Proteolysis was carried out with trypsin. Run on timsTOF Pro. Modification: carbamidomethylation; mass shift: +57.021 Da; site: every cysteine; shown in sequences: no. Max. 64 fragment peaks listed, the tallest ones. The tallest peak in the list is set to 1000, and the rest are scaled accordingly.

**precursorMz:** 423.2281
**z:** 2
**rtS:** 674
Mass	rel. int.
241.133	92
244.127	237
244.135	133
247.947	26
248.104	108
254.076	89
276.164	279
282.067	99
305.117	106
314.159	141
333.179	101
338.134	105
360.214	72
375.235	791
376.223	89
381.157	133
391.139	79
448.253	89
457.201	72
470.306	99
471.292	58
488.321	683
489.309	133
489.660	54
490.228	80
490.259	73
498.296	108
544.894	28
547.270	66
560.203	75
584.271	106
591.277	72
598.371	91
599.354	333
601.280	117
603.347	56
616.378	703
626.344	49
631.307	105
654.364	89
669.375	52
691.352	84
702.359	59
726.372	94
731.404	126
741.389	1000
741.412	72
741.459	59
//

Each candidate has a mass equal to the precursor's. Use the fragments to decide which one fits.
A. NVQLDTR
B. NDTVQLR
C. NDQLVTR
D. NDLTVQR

Answer: C (NDQLVTR).

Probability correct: 99%
Assignments:
276.164: y2
375.235: y3
470.306: y4-H2O
471.292: y4-NH3
488.321: y4
598.371: y5-H2O
599.354: y5-NH3
616.378: y5
731.404: y6